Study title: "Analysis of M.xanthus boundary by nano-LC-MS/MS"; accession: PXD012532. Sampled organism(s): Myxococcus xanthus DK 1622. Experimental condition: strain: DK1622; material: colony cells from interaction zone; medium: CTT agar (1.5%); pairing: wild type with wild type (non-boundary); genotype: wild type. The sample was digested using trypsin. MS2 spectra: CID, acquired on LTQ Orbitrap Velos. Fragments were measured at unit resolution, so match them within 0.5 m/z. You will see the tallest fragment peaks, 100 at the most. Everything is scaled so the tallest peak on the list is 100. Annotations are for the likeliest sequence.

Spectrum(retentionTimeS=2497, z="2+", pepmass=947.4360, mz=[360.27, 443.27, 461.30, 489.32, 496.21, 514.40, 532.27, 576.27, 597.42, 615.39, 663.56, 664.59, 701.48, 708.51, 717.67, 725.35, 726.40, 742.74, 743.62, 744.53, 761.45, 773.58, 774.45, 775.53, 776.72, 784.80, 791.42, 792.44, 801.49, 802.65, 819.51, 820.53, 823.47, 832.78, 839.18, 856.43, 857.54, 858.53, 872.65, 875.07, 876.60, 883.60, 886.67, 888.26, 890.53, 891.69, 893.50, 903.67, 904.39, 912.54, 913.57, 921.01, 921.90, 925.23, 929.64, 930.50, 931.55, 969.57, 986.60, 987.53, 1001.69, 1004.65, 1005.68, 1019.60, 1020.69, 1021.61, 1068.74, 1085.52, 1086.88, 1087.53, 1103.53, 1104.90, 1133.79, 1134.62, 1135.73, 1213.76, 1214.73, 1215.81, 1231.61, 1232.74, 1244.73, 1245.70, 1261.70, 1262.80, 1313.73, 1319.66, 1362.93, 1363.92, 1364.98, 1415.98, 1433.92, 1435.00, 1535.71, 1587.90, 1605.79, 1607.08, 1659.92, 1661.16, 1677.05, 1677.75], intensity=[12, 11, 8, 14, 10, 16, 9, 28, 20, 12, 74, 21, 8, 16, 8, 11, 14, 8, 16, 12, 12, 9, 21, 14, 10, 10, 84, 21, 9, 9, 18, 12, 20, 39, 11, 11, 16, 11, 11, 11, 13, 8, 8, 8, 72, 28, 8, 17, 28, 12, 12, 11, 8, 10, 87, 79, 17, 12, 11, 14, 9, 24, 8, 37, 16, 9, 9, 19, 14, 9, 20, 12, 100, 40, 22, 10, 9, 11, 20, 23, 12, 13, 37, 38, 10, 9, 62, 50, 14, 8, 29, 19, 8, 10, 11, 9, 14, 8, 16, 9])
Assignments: y4+ (360.27); y5+ +E (489.32); y6+ +S (576.27); y7+ +S (663.56); y8+ +Q (791.42); y9+ +V (890.53); y10+ +E (1019.60); y11+ +N (1133.79); y12+ +Q (1261.70); y13+ +T (1362.93); y14+ +A (1433.92); y14++ (717.67); y16++ +TE (832.78); b4+ (461.30); b5+ +A (532.27); b7+ +TQ (761.45); b9+ +NE (1004.65); b10+ +V (1103.53); b11+ +Q (1231.61); b15+ (1605.79); y8-NH3+ (774.45); y14-H2O+ (1415.98); y17-H2O++ (888.26); b4-H2O+ (443.27); b5-H2O+ (514.40); b6-H2O+ (615.39); b8-H2O+ (857.54); b9-H2O+ (986.60); b9-NH3+ (987.53); b10-H2O+ (1085.52); y7+ 13C (664.59); y8-NH3+ 13C (775.53); y8+ 13C (792.44); y9+ 13C (891.69); b9+ 13C (1005.68); y10+ 13C (1020.69); y11+ 13C (1134.62); y13+ 13C (1363.92); y14+ 13C (1435.00)
Peptide: TETEATQNEVQSSEAAAK (prob. 99%)
Chemical formula: C75H124N22O35; Explained intensity: 54%; Bonds covered: 13 of 17; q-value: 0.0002; Protein: Phasin family protein (MXAN_3079, Q1D7U1); Position in protein: 15-32; Observed mass: 1892.857 Da